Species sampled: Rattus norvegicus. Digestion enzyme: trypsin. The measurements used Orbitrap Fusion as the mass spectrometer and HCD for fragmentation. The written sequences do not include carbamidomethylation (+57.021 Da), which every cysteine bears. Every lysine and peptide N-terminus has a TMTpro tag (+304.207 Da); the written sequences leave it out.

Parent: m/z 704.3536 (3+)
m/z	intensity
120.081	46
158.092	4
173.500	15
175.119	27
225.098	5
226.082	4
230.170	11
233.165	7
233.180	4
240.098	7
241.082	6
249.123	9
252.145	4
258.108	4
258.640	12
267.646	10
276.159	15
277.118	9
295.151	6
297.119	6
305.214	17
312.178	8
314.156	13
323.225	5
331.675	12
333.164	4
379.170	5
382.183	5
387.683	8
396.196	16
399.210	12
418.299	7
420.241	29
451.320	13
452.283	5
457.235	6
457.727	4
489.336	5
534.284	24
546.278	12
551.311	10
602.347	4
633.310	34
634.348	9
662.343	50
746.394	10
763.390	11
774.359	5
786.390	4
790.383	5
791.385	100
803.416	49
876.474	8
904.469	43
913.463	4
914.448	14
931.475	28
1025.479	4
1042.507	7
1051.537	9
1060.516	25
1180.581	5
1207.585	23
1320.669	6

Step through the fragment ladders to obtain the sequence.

Neutral mass 2110.039 Da (precursor m/z 704.3536, 3+).

The y ions, taken from the C-terminus, build up from water plus a proton (19.018):
y1 175.119: +156.101 = R
y2 312.178: +137.059 = H
y3 399.210: +87.032 = S
y4 546.278: +147.068 = F
y5 633.310: +87.032 = S
y6 746.394: +113.084 = L/I
y7 803.416: +57.022 = G
y8 931.475: +128.059 = Q
y9 1060.516: +129.041 = E
y10 1207.585: +147.069 = F
y11 1320.669: +113.084 = L/I
From the last y ion up to MH+: 790.38 = an unassigned stretch

b series, N-terminal residue first, counted from a proton (1.007):
b1 420.241: +419.234 = D with the terminal +304.21
b2 534.284: +114.043 = N
b3 662.343: +128.059 = Q
b4 791.385: +129.042 = E
b5 904.469: +113.084 = L/I
b6 1051.537: +147.068 = F
b7 1180.581: +129.044 = E

Record: peptide DNQELFEQGLSFSHR, matched; mass 2110.040 Da, calculated. Note that the steps do not separate L from I.

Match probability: 99%
Matched peaks: 175.119 (y1); 312.178 (y2); 399.210 (y3); 546.278 (y4); 633.310 (y5); 746.394 (y6); 803.416 (y7); 931.475 (y8); 1060.516 (y9); 1207.585 (y10); 1320.669 (y11); 420.241 (b1); 534.284 (b2); 662.343 (b3); 791.385 (b4); 904.469 (b5); 1051.537 (b6); 1180.581 (b7); 158.092 (y1-NH3); 295.151 (y2-NH3); 382.183 (y3-NH3); 786.390 (y7-NH3); 913.463 (y8-H2O); 914.448 (y8-NH3); 457.235 (y8-H2O++); 457.727 (y8-NH3++); 1042.507 (y9-H2O); 774.359 (b4-NH3); 634.348 (a3); 763.390 (a4); 876.474 (a5); 225.098 (int. SH); 240.098 (int. QE-H2O); 249.123 (int. FE-CO); 258.108 (int. QE); 277.118 (int. FE); 120.081 (imm. F); 305.214 (intact tag)